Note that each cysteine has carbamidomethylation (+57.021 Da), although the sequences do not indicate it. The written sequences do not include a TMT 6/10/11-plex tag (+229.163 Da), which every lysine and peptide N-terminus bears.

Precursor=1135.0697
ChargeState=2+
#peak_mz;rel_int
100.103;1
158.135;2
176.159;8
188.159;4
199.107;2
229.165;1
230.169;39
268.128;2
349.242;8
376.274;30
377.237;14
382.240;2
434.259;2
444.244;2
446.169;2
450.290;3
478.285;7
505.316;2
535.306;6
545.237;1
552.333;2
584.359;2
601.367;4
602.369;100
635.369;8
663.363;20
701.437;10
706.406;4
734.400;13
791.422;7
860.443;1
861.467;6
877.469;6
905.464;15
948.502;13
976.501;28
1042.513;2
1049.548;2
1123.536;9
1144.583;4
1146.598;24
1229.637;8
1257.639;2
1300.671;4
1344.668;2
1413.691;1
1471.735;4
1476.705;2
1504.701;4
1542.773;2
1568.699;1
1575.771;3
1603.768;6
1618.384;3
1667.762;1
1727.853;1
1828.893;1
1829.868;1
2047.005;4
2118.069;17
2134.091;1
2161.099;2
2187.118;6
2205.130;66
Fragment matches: 199.107 PT internal; 230.169 cleaved tag; 349.242 a(1); 376.274 y(1); 377.237 b(1); 446.169 PTSC internal; 450.290 a(2); 478.285 b(2); 505.316 y(2); 535.306 b(3); 545.237 PTSCV internal; 584.359 y(3)-H2O; 602.369 y(3); 635.369 a(4); 663.363 b(4); 701.437 y(4); 706.406 a(5); 734.400 b(5); 791.422 b(6); 861.467 y(5); 877.469 a(7); 905.464 b(7); 948.502 y(6); 976.501 b(8); 1049.548 y(7); 1123.536 b(9); 1146.598 y(8); 1229.637 y(9)-CH4SO; 1257.639 b(11)-CH4SO; 1300.671 y(10)-CH4SO; 1344.668 b(12)-CH4SO; 1471.735 y(12)-CH4SO; 1504.701 b(13)-CH4SO; 1542.773 y(13)-CH4SO; 1568.699 b(13); 1603.768 b(14)-CH4SO; 1667.762 b(14); 1727.853 y(15)-CH4SO; 1828.893 y(16)-CH4SO; 1829.868 b(16)-CH4SO
Likeliest peptide: FTGQAGNAM[Oxidation]PTSCVPEK - 0.99
Molecular formula: C91[13C]8H159N23[15N]2O31S2
Protein match: UMOD/GP2/OIT3-like D8C domain-containing protein (NEMVEDRAFT_v1g239786, A7RPI5)
Species: Nematostella vectensis
Observed mass: 2268.125 Da

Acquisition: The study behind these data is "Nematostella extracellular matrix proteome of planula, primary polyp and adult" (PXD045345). The biological material was derived from Nematostella vectensis. Sample conditions: material: decellularized mesoglea (extracellular matrix). Proteolysis was carried out with trypsin. Instrument of acquisition: Q Exactive.